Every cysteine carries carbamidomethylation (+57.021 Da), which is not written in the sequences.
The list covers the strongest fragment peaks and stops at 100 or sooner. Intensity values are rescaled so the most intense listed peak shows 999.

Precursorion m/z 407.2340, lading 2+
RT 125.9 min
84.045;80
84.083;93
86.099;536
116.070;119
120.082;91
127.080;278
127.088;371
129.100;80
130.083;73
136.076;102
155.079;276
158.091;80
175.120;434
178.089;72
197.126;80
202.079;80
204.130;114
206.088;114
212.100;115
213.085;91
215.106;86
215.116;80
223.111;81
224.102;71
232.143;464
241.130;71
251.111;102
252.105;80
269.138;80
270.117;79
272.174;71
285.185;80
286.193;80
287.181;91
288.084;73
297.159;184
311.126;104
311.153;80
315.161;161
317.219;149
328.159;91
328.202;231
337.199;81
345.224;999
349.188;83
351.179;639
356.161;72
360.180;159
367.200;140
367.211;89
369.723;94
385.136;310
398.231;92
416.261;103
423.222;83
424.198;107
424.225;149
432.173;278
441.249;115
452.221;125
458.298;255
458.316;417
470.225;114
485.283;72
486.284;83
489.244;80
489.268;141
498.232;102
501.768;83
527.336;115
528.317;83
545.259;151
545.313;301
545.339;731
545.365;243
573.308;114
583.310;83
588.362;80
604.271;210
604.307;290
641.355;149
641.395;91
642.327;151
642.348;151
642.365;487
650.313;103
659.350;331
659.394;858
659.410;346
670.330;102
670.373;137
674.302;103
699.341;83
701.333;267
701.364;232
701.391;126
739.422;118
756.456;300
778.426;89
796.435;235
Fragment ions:
175.120  y(1)+
232.143  y(2)+
345.224  y(3)+
458.316  y(4)+
545.339  y(5)+
659.394  y(6)+
756.456  y(7)+
155.079  b(2)+
269.138  b(3)+
356.161  b(4)+
158.091  y(1)-NH3+
215.116  y(2)-NH3+
328.202  y(3)-NH3+
527.336  y(5)-H2O+
528.317  y(5)-NH3+
641.355  y(6)-H2O+
642.365  y(6)-NH3+
739.422  y(7)-NH3+
369.723  y(7)-H2O++
251.111  b(3)-H2O+
252.105  b(3)-NH3+
452.221  b(5)-NH3+
127.088  a(2)+
241.130  a(3)+
398.231  precursor-H2O++
86.099  immonium L/I
Possible sequences: {"GPNSIIGR": 0.99}
Mods: none
Molecular formula: C34H60N12O11
Matched intensity: 42%
Precursor neutral mass: 812.453 Da
Order taken from the database: none

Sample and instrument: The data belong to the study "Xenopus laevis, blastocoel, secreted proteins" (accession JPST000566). The sample originates from Xenopus laevis. Proteome analysis of blastocoel fluid from Xenopus laevis embryos to identify secreted proteins, using sensitive nanoLC-MS/MS with miniaturized spray columns. The proteins were cleaved with trypsin.